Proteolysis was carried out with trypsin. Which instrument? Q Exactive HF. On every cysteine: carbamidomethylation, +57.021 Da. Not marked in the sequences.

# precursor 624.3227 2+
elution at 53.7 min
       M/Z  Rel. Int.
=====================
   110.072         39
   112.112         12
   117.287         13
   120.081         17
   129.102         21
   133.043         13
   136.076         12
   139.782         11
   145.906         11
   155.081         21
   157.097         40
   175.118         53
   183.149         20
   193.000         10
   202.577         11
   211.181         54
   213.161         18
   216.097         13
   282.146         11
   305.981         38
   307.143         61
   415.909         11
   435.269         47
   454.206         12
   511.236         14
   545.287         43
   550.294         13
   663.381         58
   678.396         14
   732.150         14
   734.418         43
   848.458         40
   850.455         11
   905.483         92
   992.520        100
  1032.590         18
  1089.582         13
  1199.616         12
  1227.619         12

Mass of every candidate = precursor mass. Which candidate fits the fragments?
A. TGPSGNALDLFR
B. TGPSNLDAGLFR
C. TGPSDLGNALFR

Answer: A
Per candidate, the matched b and y ions number 9 for A, 6 for B and 6 for C.

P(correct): 99%
Fragment assignments: F immonium (120.081); int(GP) (155.081); y1 (175.118); y3 (435.269); y10++ (545.287); y4 (550.294); y5 (663.381); y6 (734.418); y7 (848.458); y8 (905.483); y9 (992.520)